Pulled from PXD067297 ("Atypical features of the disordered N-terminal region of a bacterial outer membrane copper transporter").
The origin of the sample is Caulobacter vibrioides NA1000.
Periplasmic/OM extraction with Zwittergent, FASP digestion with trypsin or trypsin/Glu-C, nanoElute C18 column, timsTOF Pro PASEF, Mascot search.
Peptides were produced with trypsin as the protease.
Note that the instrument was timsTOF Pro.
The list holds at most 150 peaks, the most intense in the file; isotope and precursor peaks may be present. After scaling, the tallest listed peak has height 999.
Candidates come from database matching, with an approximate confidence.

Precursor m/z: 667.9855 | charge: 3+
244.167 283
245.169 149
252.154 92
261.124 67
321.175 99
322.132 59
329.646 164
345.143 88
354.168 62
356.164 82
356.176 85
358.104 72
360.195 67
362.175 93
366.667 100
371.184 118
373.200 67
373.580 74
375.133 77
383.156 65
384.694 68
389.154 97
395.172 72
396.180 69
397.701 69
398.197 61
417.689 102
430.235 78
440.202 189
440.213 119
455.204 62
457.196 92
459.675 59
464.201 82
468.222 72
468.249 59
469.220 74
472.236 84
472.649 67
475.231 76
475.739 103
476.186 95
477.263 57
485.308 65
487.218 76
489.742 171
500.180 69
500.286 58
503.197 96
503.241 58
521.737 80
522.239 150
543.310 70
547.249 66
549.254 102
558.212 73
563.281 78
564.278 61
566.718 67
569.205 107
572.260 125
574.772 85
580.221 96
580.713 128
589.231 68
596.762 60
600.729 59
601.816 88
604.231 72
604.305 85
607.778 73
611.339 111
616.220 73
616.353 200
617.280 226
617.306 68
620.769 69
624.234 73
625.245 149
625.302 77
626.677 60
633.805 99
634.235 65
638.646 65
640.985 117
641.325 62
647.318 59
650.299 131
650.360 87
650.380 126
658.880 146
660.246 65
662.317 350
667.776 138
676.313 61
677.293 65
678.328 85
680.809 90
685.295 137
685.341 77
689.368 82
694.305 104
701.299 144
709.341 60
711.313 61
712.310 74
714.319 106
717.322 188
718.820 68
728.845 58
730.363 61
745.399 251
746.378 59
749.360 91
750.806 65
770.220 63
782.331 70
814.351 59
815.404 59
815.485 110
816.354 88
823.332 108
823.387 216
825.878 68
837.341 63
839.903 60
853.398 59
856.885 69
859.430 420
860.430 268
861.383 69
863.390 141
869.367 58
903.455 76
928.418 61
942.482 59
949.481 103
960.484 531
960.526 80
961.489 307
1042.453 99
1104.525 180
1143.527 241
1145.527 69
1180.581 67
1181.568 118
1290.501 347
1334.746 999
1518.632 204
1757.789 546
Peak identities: 244.167 -> y2, 329.646 -> b6-NH3^2+, 345.143 -> internal TNE, 373.200 -> y6^2+, 375.133 -> internal NEM, 440.202 -> b8^2+, 472.236 -> y8-NH3^2+, 485.308 -> y4, 503.197 -> internal NEMQ, 521.737 -> b9^2+, 547.249 -> b5, 572.260 -> b10^2+, 616.353 -> y5, 620.769 -> b11-NH3^2+, 662.317 -> parent-NH3^3+, 685.295 -> b12-NH3^2+, 745.399 -> y6, 750.806 -> b13-NH3^2+, 814.351 -> b14-H2O^2+, 815.404 -> b8-CH4SO, 859.430 -> y7, 860.430 -> y7 isotope, 861.383 -> b8-H2O, 928.418 -> b16^2+, 942.482 -> y8-H2O, 960.484 -> y8, 961.489 -> y8 isotope, 1042.453 -> b9, 1143.527 -> b10, 1180.581 -> y10
Peptide candidates: {"AAM[Oxidation]KEQFGYTNEMQIPK": "90%"}
Modified residues: oxidation on M3; Formula: C87H136N22O28S2; Mass error: +0.5 ppm; Explained intensity: 28%; Backbone bonds with an ion: 10 of 16; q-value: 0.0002; Source protein: Large ribosomal subunit protein uL5 (rplE, B8H4E6); Position in protein: 20-36; Precursor neutral mass: 2000.935 Da; Order not shown by the fragments: A1-E5, Q6-F7, Q14-I15